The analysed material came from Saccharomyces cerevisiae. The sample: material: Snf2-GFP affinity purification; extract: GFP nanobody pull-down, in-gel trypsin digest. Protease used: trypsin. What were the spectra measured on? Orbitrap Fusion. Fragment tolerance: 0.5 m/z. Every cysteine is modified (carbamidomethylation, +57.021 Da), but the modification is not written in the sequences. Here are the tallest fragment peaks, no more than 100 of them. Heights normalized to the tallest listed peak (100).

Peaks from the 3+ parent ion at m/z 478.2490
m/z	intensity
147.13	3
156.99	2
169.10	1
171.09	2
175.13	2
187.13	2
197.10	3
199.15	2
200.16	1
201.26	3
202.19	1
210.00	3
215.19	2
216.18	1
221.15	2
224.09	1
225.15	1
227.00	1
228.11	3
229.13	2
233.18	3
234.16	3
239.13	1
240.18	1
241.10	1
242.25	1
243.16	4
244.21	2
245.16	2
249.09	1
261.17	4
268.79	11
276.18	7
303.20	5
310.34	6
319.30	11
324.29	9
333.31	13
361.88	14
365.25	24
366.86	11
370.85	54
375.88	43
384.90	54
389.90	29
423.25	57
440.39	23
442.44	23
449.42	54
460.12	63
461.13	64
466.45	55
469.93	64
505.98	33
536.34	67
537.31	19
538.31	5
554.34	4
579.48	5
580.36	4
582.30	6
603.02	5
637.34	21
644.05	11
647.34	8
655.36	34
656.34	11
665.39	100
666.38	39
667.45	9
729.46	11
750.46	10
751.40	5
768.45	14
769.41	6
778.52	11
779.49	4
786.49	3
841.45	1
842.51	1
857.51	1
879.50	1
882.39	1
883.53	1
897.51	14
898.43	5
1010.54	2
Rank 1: VSLHDILTYDEK [50%]; else VSLHDITLYDEK [25%]; else something else [25%]
Precursor neutral mass: 1431.725 Da
Annotation, taking the likeliest candidate: 665.39 is b6; 384.90 is y6++; 666.38 is b6 iso1; 655.36 is y5; 389.90 is b7++; 440.39 is b8++; 637.34 is y5-H2O; 768.45 is y6; 333.31 is b6++; 778.52 is b7; 656.34 is y5 iso1; 644.05 is b11++; 750.46 is y6-H2O or a7; 324.29 is b6-H2O++; 647.34 is b6-H2O; 276.18 is y2; 769.41 is y6 iso1; 579.48 is b10++; 779.49 is b7 iso1; 554.34 is y4; 147.13 is y1